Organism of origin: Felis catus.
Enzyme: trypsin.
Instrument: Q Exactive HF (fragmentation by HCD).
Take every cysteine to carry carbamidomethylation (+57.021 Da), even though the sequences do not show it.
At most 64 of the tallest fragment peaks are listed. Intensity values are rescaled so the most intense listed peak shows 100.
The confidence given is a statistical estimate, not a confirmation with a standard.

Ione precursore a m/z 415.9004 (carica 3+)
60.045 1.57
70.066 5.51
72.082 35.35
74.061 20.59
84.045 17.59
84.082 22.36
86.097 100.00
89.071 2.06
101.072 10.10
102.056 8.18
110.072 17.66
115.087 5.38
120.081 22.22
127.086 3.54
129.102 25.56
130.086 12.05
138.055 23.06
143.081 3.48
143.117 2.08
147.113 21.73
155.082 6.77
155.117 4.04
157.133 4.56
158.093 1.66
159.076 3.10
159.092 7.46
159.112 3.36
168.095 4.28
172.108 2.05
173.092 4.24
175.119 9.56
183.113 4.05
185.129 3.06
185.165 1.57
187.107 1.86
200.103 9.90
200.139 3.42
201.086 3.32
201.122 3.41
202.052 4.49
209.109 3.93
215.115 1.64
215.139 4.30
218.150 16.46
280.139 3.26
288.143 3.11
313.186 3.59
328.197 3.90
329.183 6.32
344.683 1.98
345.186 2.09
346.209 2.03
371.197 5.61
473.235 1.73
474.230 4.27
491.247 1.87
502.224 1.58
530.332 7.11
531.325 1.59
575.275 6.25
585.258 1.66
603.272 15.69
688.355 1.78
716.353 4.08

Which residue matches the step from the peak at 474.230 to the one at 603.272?
The step is 129.042; glutamate (E) has residue mass 129.043 and matches it.

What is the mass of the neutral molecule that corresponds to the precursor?
From (m/z − 1.00728) × 3 we get 1244.679 Da.

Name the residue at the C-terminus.
Lysine, written K.

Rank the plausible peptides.
TSREEILAQAK (very strong, 99%)

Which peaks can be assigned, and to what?
y1 (147.11) | y1²⁺ (74.06) | y2 (218.15) | y3 (346.21) | y5 (530.33) | b3 (345.19) | b4 (474.23) | b5 (603.27) | b6 (716.35) | y1-H2O (129.10) | y1-NH3 (130.09) | y2-H2O (200.14) | y2-NH3 (201.12) | y3-H2O (328.20) | y3-NH3 (329.18) | b5-H2O (585.26) | a5 (575.28) | int(LAQ) (313.19) | int(SREE) (502.22) | Imm-S (60.05) | Imm-E-H2O (84.05) | Imm-K-NH3 (84.08) | Imm-L/I (86.10) | Imm-Q (101.07) | Imm-E (102.06)